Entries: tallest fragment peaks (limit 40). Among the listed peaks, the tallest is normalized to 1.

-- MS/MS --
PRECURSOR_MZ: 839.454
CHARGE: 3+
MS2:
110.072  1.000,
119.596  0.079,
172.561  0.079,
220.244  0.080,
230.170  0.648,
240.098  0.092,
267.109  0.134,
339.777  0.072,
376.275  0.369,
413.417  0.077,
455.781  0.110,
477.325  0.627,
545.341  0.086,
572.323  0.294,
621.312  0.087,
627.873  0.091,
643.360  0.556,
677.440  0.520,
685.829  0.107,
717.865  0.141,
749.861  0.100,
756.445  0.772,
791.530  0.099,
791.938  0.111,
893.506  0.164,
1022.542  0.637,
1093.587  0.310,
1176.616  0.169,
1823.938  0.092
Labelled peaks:
m/z 376.275: y1
m/z 477.325: y2
m/z 677.440: y4
m/z 572.323: b3
m/z 643.360: b4
m/z 756.445: b5
m/z 893.506: b6
m/z 1022.542: b7
m/z 1093.587: b8
m/z 1176.616: b9-CH4SO
m/z 267.109: int. HE
m/z 110.072: immonium H
m/z 230.170: whole tag
Candidates, best first:
1. [TMT6plex]-DQVAIHEAM[Oxidation]EQQTISITK[TMT6plex]: 0.99
Modified residues: a TMT 6/10/11-plex tag on the N-terminus, oxidation on M9 and a TMT 6/10/11-plex tag on K18
Calculated monoisotopic mass: 2515.3358 Da
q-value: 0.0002
From protein: DNA replication licensing factor MCM6 (MCM6, Q14566)
Taxon: Homo sapiens

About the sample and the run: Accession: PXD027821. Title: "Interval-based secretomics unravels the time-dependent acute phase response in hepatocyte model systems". Taxon: Homo sapiens. Experimental condition: material: secretome (cell culture supernatant). For digestion, trypsin was used. Note that the instrument was Q Exactive.